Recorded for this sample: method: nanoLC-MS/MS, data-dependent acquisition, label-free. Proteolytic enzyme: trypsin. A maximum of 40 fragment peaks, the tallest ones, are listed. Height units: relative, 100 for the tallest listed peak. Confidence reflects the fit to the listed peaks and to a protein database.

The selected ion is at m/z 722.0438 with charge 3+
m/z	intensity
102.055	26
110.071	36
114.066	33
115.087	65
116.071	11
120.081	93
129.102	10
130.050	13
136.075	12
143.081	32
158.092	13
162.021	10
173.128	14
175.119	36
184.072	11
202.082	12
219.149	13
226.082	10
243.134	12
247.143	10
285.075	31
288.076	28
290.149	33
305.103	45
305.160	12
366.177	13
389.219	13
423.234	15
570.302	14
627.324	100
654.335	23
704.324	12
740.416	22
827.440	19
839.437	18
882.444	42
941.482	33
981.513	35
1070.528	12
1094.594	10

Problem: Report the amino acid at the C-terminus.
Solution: That is arginine (R).

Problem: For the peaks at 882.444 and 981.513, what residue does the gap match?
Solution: gap=99.069; residue=valine (V); residue mass=99.068

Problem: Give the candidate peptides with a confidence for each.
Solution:
- [Carbamyl]-VFVQHIDVLENSLGFTFR (0.90)

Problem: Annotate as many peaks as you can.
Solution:
627.324 → y5
120.081 → immonium F
115.087 → a1
882.444 → b7
175.119 → y1
110.071 → immonium H
981.513 → b8
290.149 → b2
941.482 → y8
143.081 → b1
102.055 → immonium E
654.335 → b5
827.440 → y7
423.234 → y3
570.302 → y4
366.177 → int. HID
389.219 → b3
219.149 → int. FV-CO
158.092 → y1-NH3
202.082 → int. NS
243.134 → int. LE
305.160 → y2-NH3
1070.528 → y9
184.072 → int. NS-H2O
247.143 → int. FV
1094.594 → b9

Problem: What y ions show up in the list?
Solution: y1, y3, y4, y5, y7, y8 and y9.